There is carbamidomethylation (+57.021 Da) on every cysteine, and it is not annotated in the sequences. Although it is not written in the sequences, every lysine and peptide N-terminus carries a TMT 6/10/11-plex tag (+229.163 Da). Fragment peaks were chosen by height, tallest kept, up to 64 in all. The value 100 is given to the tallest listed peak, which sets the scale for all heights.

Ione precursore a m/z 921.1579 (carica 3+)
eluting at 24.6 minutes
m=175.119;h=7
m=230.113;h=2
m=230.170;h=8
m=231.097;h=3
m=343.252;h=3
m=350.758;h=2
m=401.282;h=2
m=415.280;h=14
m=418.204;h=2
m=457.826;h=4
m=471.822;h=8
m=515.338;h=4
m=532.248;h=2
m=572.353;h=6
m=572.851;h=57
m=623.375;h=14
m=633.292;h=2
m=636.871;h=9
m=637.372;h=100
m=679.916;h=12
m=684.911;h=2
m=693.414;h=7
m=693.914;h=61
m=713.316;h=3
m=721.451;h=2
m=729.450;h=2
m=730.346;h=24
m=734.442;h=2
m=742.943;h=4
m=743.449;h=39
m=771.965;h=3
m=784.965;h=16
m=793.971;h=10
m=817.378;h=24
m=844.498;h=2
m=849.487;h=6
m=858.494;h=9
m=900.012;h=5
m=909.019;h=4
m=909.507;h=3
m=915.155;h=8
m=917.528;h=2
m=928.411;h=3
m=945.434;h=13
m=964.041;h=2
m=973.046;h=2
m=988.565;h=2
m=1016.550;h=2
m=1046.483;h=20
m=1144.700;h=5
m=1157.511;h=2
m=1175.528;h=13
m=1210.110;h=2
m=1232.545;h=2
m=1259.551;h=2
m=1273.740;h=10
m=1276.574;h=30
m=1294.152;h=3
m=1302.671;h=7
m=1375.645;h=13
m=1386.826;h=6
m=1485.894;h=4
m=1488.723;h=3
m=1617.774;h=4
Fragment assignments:
175.119: y1 +R
418.204: y3 +NE
532.248: y4 +N
633.292: y5 +T
730.346: y6 +P
817.378: y7 +S
945.434: y8 +Q
1046.483: y9 +T
1175.528: y10 +E
1276.574: y11 +T
1375.645: y12 +V
1488.723: y13 +I
1617.774: y14 +E
1210.110: y19 2+
343.252: b1 +I
350.758: b2 2+ +K
415.280: b3 2+ +E
471.822: b4 2+ +I
515.338: b5 2+ +S
1144.700: b6 +D
572.851: b6 2+
1273.740: b7 +E
637.372: b7 2+
1386.826: b8 +I
693.914: b8 2+
1485.894: b9 +V
743.449: b9 2+
793.971: b10 2+ +T
858.494: b11 2+ +E
909.019: b12 2+ +T
973.046: b13 2+ +Q
713.316: y6-NH3
928.411: y8-NH3
1157.511: y10-H2O
1259.551: y11-NH3
684.911: b8-H2O 2+
734.442: b9-H2O 2+
784.965: b10-H2O 2+
849.487: b11-H2O 2+
900.012: b12-H2O 2+
964.041: b13-H2O 2+
915.155: prec-H2O 3+
230.113: int. TQ
231.097: int. TE
230.170: intact tag
Call: IKEISDEIVTETQSPTNNER - 0.99
Modifications: only the fixed ones
Calculated monoisotopic mass: 2760.4547 Da
Precursor mass error: -1.0 ppm
Intensity explained: 86%
Source protein: Marker of proliferation Ki-67 (MKI67, A0A8V0XI12)
Protein's organism: Gallus gallus
Order not shown by the fragments: N18-E19

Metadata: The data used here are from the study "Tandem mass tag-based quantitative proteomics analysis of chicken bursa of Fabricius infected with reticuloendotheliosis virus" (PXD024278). The sample under study is from Gallus gallus. Bursa ground in liquid nitrogen, TCA/acetone precipitation, SDS lysis, trypsin digestion, TMT labelling and pooling, high-pH reversed-phase fractionation into 6 fractions; nanoLC (EASY-nLC 1000) Q Exactive Plus DDA. Sample details: strain: specific-pathogen-free chicken; material: bursa of Fabricius; fraction: 5. The protein sample was treated with trypsin for digestion. Fragmentation by HCD; spectra measured on Q Exactive Plus.